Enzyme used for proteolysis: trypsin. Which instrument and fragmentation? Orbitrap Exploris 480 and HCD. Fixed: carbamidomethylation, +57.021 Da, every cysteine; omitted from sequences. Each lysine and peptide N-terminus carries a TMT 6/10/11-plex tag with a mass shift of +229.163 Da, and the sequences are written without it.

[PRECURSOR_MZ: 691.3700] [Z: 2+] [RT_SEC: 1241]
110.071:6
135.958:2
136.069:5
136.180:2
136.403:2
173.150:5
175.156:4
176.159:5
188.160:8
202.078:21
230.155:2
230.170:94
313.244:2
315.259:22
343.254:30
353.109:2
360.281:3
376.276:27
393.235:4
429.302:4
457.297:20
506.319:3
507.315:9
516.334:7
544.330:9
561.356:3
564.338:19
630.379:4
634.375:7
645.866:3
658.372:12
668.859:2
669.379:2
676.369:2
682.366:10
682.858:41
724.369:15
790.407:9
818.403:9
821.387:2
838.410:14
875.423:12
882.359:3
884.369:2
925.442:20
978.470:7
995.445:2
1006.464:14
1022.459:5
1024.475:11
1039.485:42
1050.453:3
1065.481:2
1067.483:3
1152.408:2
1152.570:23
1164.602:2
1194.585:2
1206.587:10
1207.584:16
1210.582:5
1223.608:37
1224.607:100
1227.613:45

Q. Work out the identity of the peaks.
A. {"y1 +K": 376.276, "y2 +M": 507.315, "y3 +G": 564.338, "y4 +C": 724.369, "y5 +N": 838.410, "y6 +S": 925.442, "y7 +N": 1039.485, "b1 +L": 343.254, "b2 +N": 457.297, "b3 +S": 544.330, "b4 +N": 658.372, "b5 +C": 818.403, "b6 +G": 875.423, "b7 +M": 1006.464, "y5-NH3": 821.387, "y7-NH3": 1022.459, "a1": 315.259, "a2": 429.302, "a3": 516.334, "a4": 630.379, "a5": 790.407, "a7": 978.470, "prec-H2O^2": 682.366, "prec-NH3^2": 682.858, "tag ion": 230.170}

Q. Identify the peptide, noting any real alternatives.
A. LNSNCGMK (confident)

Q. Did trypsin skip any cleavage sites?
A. Missed cleavages: none.

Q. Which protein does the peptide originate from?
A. Carboxypeptidase Q (EG352_01595, A0AAD1DT97, Chryseobacterium indologenes), residues 244 to 251; it is shared, with other genes numbering 7.

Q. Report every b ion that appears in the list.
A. b1, b2, b3, b4, b5, b6 and b7.

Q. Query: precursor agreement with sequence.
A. Computed m/z 691.3702, giving -0.4 ppm error.